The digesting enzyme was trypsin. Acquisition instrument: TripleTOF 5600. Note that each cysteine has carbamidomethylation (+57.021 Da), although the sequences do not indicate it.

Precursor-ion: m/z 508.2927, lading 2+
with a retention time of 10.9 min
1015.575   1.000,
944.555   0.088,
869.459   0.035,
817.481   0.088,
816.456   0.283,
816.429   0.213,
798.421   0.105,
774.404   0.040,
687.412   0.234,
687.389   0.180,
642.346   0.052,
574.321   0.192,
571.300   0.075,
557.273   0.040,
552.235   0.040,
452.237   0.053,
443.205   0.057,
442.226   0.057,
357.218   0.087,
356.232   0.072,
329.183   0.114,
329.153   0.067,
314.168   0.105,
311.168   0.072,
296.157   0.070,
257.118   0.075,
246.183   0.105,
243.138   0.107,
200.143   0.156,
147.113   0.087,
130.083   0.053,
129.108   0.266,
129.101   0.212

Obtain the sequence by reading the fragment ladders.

The neutral mass calculated from the precursor m/z 508.2927 and charge 2+ is 1014.571 Da.

y series (read from the C-terminus; start 19.018, water plus a proton):
y1 147.113: +128.095 = K
y2 246.183: +99.070 = V
y(n) 574.321: +328.138 = unidentified residues
y(n) 687.412: +113.091 = L/I
y(n) 816.456: +129.044 = E
y(n) 944.555: +128.099 = K
MH+ exceeds the last y ion by 71.02, corresponding to A

b ladder from the N-terminus, baseline proton = 1.007:
b2 200.143: +199.136 = possibly A + K
b3 329.183: +129.040 = E
b(n) 642.346: +313.163 = unidentified residues
b(n) 869.459: +227.113 = possibly L/I + N, or Q + V
Difference between MH+ less water and the last b ion: 128.11 = K

Across the two ladders, b 642.346 to the complement of y 574.321: 200.08 = possibly A + E
Across the two ladders, b 642.346 to the complement of y 246.183: 128.06 = Q

These steps get as far as AKEL<gap 200.08>QVK, leaving the gaps open. Read L as L or I.

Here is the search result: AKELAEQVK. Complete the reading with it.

200.08 Da is AE, whose residues add up to 200.080.
Whole peptide: calculated 1014.571 Da, measured 1014.571.

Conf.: high, 99%
Ion assignments: 129.101: y1-H2O, 130.083: y1-NH3, 147.113: y1, 200.143: b2, 243.138: y4-H2O++, 246.183: y2, 296.157: internal ELA-H2O, 311.168: b3-H2O, 314.168: internal ELA, 329.153: internal AEQ, 329.183: b3, 356.232: y3-H2O, 357.218: y3-NH3, 442.226: internal LAEQ, 574.321: y5, 642.346: b6, 687.412: y6, 798.421: y7-H2O, 816.456: y7, 869.459: b8, 944.555: y8, 1015.575: prec